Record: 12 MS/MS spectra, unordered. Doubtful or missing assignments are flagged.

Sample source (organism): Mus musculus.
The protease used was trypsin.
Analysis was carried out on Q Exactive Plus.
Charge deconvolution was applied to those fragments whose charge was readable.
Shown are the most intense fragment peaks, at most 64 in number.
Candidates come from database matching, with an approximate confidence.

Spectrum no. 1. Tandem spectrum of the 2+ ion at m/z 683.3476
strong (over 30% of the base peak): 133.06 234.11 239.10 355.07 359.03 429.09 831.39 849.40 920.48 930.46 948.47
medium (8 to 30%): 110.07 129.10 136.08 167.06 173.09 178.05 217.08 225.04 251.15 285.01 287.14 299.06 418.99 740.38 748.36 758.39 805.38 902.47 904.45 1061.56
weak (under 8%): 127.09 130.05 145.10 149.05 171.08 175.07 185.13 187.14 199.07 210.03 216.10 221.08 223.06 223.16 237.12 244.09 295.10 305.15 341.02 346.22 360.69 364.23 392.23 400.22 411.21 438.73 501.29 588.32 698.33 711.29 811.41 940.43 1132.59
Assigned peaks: b7-H2O at 831.39, b8 at 948.47, b7 at 849.40, y1 at 133.06, b8-H2O at 930.46, a8 at 920.48, y2 at 234.11, b9 at 1061.56, b2 at 251.15, H immonium at 110.07, y2-NH3 at 217.08, y3-H2O at 287.14, int(AT) at 173.09, b6 at 748.36, y2-H2O at 216.10, a2 at 223.16, b4 at 501.29, b10 at 1132.59, int(IA) at 185.13, int(AT-CO) at 145.10, y3 at 305.15, b3-H2O at 346.22, b3 at 364.23, y4-H2O at 400.22, b5 at 588.32
Sequences that fit: {"HLLHSC(cam)TVIATN": "99%"}

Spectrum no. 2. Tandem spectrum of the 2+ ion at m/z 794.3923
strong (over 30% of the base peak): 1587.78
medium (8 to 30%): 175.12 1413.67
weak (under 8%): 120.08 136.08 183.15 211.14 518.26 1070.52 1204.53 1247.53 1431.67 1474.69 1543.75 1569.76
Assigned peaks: parent at 1587.78, y1 at 175.12, b13 at 1413.67, b5 at 518.26, y13 at 1474.69, y9 at 1070.52, a2 at 183.15, b2 at 211.14, Y immonium at 136.08, y11-NH3 at 1247.53, F immonium at 120.08
Sequences that fit: {"LPIGDVATQYFADR plus a sodium ion in place of a proton (+21.982 Da), site not determined": "40%", "other": "60%"}

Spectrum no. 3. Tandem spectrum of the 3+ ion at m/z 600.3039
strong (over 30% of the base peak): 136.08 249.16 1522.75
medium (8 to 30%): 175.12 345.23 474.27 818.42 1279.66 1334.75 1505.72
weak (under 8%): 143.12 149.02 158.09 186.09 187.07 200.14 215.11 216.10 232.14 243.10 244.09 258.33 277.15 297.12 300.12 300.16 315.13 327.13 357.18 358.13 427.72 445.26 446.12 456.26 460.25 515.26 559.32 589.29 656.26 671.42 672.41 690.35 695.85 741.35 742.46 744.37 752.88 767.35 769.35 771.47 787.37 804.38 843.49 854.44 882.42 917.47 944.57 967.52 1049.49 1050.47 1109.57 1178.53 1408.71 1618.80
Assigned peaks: y13 at 1522.75, Y immonium at 136.08, a2 at 249.16, y4 at 474.27, y13-NH3 at 1505.72, y14 2+ at 818.42, y1 at 175.12, y3 at 345.23, y2 at 232.14, y12 at 1408.71, b2 at 277.15, y5 at 589.29, y7 at 804.38, y14-NH3 at 1618.80, y6 at 690.35, y8 at 917.47, a7 at 854.44, a6 at 741.35, y12-H2O 2+ at 695.85, y7-NH3 at 787.37, int(ELG) at 300.16, b6 at 769.35, b5 at 656.26, y4-H2O at 456.26, y13-H2O 2+ at 752.88, y1-NH3 at 158.09, b7 at 882.42, y2-NH3 at 215.11, int(NT) at 216.10, b9 at 1109.57
Sequences that fit: {"YINENLIINTDELGR plus a sodium ion in place of a proton (+21.982 Da), site not determined": "90%"}

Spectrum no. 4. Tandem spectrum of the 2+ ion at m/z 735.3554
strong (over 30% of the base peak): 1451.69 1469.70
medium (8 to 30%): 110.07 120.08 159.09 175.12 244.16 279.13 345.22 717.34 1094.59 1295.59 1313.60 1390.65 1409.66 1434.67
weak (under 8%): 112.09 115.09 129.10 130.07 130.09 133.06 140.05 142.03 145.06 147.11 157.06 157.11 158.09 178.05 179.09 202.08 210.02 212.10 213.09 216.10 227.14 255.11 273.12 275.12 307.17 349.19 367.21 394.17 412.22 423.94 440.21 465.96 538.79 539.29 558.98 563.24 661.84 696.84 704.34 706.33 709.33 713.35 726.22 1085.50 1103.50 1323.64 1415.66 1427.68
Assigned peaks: parent at 1469.70, b11 at 1295.59, y3 at 345.22, y1 at 175.12, y9 at 1094.59, y11-NH3 at 1323.64, R-NH3 immonium at 112.09, y1-H2O at 157.11, b9 2+ at 563.24, y1-NH3 at 158.09, y9-NH3 2+ at 539.29, y9-H2O 2+ at 538.79
Sequences that fit: {"EMDRETLIDVAR with a sodium ion in place of a proton (+21.982 Da) (unlocalised)": "30%", "other": "70%"}

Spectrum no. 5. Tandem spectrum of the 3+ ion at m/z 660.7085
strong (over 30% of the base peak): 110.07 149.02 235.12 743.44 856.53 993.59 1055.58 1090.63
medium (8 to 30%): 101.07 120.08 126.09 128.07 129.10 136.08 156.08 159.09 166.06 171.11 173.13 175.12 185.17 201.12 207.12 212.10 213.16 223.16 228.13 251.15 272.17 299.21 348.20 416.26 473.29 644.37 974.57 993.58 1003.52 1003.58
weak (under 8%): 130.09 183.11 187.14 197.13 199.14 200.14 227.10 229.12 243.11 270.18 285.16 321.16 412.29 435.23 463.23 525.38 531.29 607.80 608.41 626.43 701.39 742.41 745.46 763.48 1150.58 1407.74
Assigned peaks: y8 at 1055.58, y3 at 416.26, y5 at 644.37, y1 at 175.12, b2 at 171.11, Q immonium at 101.07, y12 2+ at 742.41, y4 at 531.29, b3 at 270.18
Sequences that fit: {"LGVQVVITDPE(cam)KLDQIR": "30%", "LGVQVVITDPEK(cam)LDQIR": "5%", "other": "65%"}
The doubt is over which residue is modified.

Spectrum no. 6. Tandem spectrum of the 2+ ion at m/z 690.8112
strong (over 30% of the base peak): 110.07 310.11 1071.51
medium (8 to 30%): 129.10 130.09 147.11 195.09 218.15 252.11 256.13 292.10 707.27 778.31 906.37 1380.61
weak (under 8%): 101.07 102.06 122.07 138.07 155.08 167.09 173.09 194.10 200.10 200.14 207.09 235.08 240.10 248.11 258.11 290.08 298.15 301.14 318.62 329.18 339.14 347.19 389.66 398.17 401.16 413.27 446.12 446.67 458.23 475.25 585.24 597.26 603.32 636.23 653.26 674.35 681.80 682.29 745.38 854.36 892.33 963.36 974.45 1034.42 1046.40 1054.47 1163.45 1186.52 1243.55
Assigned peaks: H immonium at 110.07, y10 at 1071.51, b3 at 310.11, b2 at 195.09, parent at 1380.61, b3-H2O at 292.10, b7 at 707.27, y1 at 147.11, y1-H2O at 129.10, y2 at 218.15, y1-NH3 at 130.09, b8 at 778.31, b9 at 906.37, b10 at 1034.42, E immonium at 102.06, b6 at 636.23, b8 2+ at 389.66, y12 at 1243.55, a2 at 167.09, Q immonium at 101.07, parent-H2O 2+ at 681.80, int(PGD(cam)A) at 398.17, int(PGD(cam)AAQ) at 597.26, y4 at 475.25, y10-NH3 at 1054.47, y6 at 674.35, int(QE) at 258.11, parent-NH3 2+ at 682.29, int(AQ) at 200.10, y9 at 974.45, y4-NH3 at 458.23, int(QE-H2O) at 240.10, y3-H2O at 329.18, y3 at 347.19, y2-H2O at 200.14, int(PG) at 155.08, b6 2+ at 318.62, y7 at 745.38, y5 at 603.32
Sequences that fit: {"HGDPGD(cam)AAQQEAK": "75%", "other": "25%"}

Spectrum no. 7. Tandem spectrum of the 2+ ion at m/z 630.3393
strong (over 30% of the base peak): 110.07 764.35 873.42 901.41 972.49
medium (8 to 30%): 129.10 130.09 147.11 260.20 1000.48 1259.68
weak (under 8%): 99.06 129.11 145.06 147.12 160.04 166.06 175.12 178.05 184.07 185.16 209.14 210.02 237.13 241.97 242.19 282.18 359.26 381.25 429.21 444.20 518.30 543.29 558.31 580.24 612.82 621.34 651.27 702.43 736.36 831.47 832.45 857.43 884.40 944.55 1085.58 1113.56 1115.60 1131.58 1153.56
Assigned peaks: b9 at 901.41, H immonium at 110.07, a9 at 873.42, a10 at 972.49, b8 at 764.35, parent at 1259.68, b10 at 1000.48, y1 at 147.11, y2 at 260.20, y1-H2O at 129.10, y1-NH3 at 130.09, a8 at 736.36, b11 at 1113.56, a11 at 1085.58, y3 at 359.26, y7 at 831.47, b9-NH3 at 884.40, y2-H2O at 242.19, b6 at 580.24, y8 at 944.55, b5 at 429.21, b2 at 145.06, b7 at 651.27, int(HV) at 237.13, y10 2+ at 558.31, b3-H2O at 184.07, int(HV-CO) at 209.14, parent-H2O 2+ at 621.34
Sequences that fit: {"GSGNLEAIHVIK and a sodium ion in place of a proton (+21.982 Da), position not fixed by the fragments": "90%"}

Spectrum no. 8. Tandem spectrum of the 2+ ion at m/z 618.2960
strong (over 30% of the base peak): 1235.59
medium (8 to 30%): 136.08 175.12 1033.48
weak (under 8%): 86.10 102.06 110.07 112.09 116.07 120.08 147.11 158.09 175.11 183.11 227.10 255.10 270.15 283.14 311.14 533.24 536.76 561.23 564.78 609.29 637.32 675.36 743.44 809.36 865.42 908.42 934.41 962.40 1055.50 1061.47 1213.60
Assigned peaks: parent at 1235.59, y1 at 175.12, Y immonium at 136.08, a10 at 1033.48, a2 at 283.14, b2 at 311.14, F immonium at 120.08, y9-NH3 at 908.42, y8-NH3 at 809.36, y7 at 675.36, parent-H2O 2+ at 609.29, y1-NH3 at 158.09, b9 at 962.40, b10 at 1061.47, b4 at 561.23, R-NH3 immonium at 112.09, y10-NH3 at 1055.50, a9 at 934.41, y10 2+ at 536.76, a4 at 533.24
Sequences that fit: {"YFVEAGAMAVR plus a sodium ion in place of a proton (+21.982 Da), site not determined": "90%"}

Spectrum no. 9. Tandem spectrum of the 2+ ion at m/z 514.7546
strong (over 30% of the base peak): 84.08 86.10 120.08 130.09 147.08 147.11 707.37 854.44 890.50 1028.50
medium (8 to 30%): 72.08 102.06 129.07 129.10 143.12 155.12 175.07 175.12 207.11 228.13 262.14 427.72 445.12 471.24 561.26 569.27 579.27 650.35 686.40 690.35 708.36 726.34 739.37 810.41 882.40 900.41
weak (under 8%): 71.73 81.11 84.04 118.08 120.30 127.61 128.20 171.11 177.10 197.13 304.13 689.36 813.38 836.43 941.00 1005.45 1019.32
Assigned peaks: F immonium at 120.08, K-NH3 immonium at 84.08, L/I immonium at 86.10, a2 at 147.08, y1-NH3 at 130.09, y1 at 147.11, parent at 1028.50, y8 at 854.44, y7 at 707.37, y1-H2O at 129.10, b9 at 882.40, b2 at 175.07, int(GL-CO) at 143.12, y6 at 650.35, V immonium at 72.08, y9 2+ at 471.24, y8 2+ at 427.72, y7-NH3 at 690.35, y7-H2O at 689.36, b3-H2O at 304.13, y8-H2O at 836.43, int(GL) at 171.11, int(PV) at 197.13
Sequences that fit: {"SSFGPVGLDK, carrying a sodium ion in place of a proton (+21.982 Da) at an undetermined site": "90%"}

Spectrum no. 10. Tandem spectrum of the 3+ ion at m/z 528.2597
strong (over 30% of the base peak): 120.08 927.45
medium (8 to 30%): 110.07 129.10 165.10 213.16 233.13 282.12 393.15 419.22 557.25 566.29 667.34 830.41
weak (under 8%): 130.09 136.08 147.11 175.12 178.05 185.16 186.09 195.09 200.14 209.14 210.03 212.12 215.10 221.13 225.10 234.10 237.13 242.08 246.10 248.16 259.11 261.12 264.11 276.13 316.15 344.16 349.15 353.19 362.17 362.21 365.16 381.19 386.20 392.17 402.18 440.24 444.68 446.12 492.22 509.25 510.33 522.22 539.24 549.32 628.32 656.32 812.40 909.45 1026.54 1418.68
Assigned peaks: F immonium at 120.08, y9 at 927.45, int(GSH) at 282.12, H immonium at 110.07, y5 at 419.22, y7 at 667.34, b5 at 557.25, y6 at 566.29, y8 at 830.41, int(PY-CO) at 233.13, y1-H2O at 129.10, y1 at 147.11, int(GSHV) at 381.19, y9-H2O at 909.45, b6 at 656.32, int(GSH-H2O) at 264.11, y4 at 362.21, b2 at 276.13, Y immonium at 136.08, y1-NH3 at 130.09, int(PY) at 261.12, a6 at 628.32, int(HV-CO) at 209.14, y8-H2O at 812.40, y10 at 1026.54, b2-NH3 at 259.11, b5-H2O at 539.24, int(PYT) at 362.17, b4-H2O at 402.18, int(SH) at 225.10, b9 2+ at 509.25, y2 at 248.16, int(HV) at 237.13, y14-NH3 at 1418.68
Sequences that fit: {"FQGSHVPYTFGGGTK": "99%"}

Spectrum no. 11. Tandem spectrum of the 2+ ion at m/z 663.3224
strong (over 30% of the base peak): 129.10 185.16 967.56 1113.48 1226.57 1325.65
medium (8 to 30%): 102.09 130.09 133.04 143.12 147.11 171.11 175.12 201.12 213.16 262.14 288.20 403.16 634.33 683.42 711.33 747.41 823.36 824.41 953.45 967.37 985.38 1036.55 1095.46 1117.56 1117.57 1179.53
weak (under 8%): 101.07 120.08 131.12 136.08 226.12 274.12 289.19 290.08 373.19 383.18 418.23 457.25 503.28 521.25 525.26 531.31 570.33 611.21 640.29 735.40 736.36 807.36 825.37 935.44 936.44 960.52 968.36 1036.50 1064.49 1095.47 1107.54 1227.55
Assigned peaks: y9 at 1113.48, y1-H2O at 129.10, a2 at 185.16, y10 at 1226.57, C(cam) immonium at 133.04, y8 at 953.45, y1 at 147.11, y2 at 262.14, b7 at 823.36, b2 at 213.16, y1-NH3 at 130.09, y7 at 824.41, y6 at 711.33, b10 at 1179.53, b8 at 936.44, int(C(cam)E) at 290.08, y4 at 503.28, Q immonium at 101.07, b3 at 373.19, y8-H2O at 935.44, y9-H2O at 1095.47, int(LC(cam)) at 274.12, y5 at 640.29
Sequences that fit: {"VLC(cam)ELADLQDK with a sodium ion in place of a proton (+21.982 Da) (unlocalised)": "90%"}

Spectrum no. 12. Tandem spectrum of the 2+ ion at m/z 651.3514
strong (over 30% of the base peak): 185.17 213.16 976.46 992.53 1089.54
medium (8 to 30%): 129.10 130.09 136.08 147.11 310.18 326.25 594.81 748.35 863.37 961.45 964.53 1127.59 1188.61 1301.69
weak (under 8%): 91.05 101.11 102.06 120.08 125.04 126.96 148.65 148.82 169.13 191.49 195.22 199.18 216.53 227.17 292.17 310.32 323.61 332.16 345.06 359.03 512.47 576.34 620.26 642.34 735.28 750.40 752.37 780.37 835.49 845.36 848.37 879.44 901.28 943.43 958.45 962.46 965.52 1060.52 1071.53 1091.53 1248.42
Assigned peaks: y9 at 1089.54, a2 at 185.17, b2 at 213.16, y8 at 976.46, b9 at 992.53, y7 at 863.37, y2 at 310.18, y10 at 1188.61, y1 at 147.11, Y immonium at 136.08, parent at 1301.69, a9 at 964.53, y1-NH3 at 130.09, y1-H2O at 129.10, y10 2+ at 594.81, b3 at 326.25, y9-H2O at 1071.53, int(LL-CO) at 199.18, b5 at 576.34, b7 at 750.40, y8-H2O at 958.45, y2-H2O at 292.17, y7-H2O at 845.36, parent-H2O 2+ at 642.34, K immonium at 101.11, E immonium at 102.06, int(LL) at 227.17
Sequences that fit: {"IVLLDSSLEYK with a sodium ion in place of a proton (+21.982 Da); the site is not settled": "90%"}